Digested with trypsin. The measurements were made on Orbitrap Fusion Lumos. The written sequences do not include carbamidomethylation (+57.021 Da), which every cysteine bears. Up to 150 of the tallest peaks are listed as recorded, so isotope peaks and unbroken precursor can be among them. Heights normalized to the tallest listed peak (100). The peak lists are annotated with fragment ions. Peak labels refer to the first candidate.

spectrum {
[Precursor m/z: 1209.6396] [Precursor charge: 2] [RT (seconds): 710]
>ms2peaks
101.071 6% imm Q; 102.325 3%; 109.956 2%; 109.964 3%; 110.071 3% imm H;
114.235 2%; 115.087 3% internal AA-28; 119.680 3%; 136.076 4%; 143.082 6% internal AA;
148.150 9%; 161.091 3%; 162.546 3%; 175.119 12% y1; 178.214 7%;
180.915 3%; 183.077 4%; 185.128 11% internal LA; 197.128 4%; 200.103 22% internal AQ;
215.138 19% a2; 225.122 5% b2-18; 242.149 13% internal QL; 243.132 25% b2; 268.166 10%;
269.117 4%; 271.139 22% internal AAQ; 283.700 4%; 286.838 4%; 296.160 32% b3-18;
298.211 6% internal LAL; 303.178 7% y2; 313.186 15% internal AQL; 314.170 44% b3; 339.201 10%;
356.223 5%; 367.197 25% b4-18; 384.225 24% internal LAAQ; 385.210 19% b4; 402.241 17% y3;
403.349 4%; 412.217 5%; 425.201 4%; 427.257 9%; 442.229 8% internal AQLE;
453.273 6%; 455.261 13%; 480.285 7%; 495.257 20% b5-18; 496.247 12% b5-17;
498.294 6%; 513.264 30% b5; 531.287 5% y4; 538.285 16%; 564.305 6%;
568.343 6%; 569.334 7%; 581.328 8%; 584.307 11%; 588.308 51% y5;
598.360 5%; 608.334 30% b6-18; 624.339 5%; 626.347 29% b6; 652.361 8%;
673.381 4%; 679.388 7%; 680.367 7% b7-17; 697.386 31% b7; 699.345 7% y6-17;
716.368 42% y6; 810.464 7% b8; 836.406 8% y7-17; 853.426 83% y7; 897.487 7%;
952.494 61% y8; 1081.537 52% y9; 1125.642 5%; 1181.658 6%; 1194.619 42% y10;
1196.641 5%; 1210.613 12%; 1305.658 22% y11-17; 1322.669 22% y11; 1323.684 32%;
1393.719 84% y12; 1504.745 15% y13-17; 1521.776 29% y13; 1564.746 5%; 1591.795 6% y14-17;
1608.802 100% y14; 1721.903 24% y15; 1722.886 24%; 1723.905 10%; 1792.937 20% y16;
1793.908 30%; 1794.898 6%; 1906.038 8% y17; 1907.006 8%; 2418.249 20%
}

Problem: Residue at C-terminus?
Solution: Arginine [R].

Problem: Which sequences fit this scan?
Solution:
1. ELAAQLALSQAQLEVHQGEVQR: 99%